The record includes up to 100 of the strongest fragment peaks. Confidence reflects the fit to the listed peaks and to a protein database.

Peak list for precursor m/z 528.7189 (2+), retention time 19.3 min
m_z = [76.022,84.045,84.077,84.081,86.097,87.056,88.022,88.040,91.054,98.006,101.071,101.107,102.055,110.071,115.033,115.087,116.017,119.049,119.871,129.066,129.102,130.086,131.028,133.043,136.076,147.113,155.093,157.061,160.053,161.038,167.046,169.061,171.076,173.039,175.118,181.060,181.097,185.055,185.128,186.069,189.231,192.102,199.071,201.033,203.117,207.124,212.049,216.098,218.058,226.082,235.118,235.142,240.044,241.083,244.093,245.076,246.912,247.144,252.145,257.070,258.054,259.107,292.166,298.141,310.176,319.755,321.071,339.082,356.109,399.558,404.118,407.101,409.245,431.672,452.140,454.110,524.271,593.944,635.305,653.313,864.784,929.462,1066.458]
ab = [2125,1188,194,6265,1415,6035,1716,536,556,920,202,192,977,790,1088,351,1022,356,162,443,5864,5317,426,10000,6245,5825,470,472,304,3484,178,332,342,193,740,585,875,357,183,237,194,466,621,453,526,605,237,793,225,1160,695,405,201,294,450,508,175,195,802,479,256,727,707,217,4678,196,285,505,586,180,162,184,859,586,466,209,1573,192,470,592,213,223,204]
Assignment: GCNEEDVYK
Chance of being right: 99%
PTMs: none | Formula: C43H65N11O18S | Calculated mass: 1055.4230 Da | Share of listed intensity explained: 70% | Cleavages seen: 6 of 8 | Species: Priestia megaterium | Precursor neutral mass: 1055.423 Da | Order not shown by the fragments: G1-C2, N3-E4
Peak labels: 147.113 [y1], 310.176 [y2], 409.245 [y3], 524.271 [y4], 653.313 [y5], 161.038 [b2], 129.102 [y1-18], 130.086 [y1-17], 292.166 [y2-18], 635.305 [y5-18], 257.070 [b3-18], 258.054 [b3-17], 133.043 [a2], 216.098 [internal NE-28], 218.058 [internal CN], 226.082 [internal NE-18], 244.093 [internal NE], 245.076 [internal ED], 84.045 [E-18 immonium], 84.081 [K-17 immonium], 87.056 [N immonium], 88.040 [D immonium], 101.107 [K immonium], 102.055 [E immonium], 136.076 [Y immonium]

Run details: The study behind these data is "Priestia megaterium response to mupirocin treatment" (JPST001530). The sample analysed here came from Priestia megaterium NBRC 15308 = ATCC 14581. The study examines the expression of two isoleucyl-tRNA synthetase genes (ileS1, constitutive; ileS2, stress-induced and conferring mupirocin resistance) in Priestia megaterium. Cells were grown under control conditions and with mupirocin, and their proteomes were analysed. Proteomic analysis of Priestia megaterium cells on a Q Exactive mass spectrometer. The sample: strain: NBRC 15308 (ATCC 14581). The digest was prepared with trypsin. The spectra were recorded on Q Exactive.